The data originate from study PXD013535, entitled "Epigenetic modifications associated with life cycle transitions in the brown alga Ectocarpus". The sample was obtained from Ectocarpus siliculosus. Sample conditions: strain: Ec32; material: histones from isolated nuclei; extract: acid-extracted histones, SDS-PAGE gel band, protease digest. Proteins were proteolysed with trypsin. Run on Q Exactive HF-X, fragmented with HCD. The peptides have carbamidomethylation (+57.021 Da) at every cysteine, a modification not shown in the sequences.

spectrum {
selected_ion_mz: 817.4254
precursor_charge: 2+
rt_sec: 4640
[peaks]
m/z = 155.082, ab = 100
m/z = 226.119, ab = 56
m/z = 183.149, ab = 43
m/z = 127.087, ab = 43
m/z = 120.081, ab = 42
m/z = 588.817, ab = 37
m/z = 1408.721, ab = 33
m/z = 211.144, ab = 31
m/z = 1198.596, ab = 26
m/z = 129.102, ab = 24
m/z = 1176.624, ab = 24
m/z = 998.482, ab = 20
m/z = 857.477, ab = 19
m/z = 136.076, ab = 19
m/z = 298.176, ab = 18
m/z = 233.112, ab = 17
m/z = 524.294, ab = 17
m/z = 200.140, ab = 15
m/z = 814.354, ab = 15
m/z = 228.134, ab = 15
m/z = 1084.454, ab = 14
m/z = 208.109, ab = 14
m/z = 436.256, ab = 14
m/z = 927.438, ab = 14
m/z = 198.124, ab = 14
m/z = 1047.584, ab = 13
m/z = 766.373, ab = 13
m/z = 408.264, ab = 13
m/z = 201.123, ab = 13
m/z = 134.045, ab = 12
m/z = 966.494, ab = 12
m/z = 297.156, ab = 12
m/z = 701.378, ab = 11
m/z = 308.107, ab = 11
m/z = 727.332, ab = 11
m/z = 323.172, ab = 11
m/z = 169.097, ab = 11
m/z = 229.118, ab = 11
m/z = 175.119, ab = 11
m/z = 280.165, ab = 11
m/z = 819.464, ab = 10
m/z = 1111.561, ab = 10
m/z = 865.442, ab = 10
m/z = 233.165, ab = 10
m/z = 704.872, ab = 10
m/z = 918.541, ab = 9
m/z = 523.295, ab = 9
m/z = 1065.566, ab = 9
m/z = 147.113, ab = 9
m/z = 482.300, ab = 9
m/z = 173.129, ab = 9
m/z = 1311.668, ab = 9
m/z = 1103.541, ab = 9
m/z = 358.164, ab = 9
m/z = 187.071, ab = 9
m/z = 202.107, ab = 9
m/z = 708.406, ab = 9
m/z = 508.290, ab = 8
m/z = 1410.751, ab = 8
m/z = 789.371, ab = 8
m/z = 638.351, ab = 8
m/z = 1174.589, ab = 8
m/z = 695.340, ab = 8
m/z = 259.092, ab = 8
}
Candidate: GPAPLSLALSHVEEVD
Confidence in the match: 99%
Alternatives: n/a
Calculated monoisotopic mass: 1632.8359 Da | Intensity explained: 58% | Cleavages seen: 11 of 15 | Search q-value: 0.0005 | From protein: plastoquinol--plastocyanin reductase (PETC, D7FL45) | Taxon: Ectocarpus siliculosus | Measured neutral mass: 1632.836 Da | Order not shown by the fragments: G1-P2, H11-E14
Ion assignments: {"a2": 127.09, "y1": 134.05, "b2": 155.08, "internal-PA": 169.10, "internal-LS-28": 173.13, "internal-PL-28": 183.15, "a3": 198.12, "internal-LS": 201.12, "b3-18": 208.11, "internal-PL": 211.14, "b3": 226.12, "internal-VE": 229.12, "y2": 233.11, "internal-EE": 259.09, "internal-PLS-18": 280.17, "internal-PLS": 298.18, "b4": 323.17, "internal-VEE": 358.16, "b5": 436.26, "internal-PLSLA": 482.30, "b6": 523.30, "b14^2": 701.38, "y13^2": 704.87, "y6": 727.33, "y7": 814.35, "y8": 927.44, "y9": 998.48, "y10": 1111.56, "y11": 1198.60, "y12": 1311.67, "y13": 1408.72}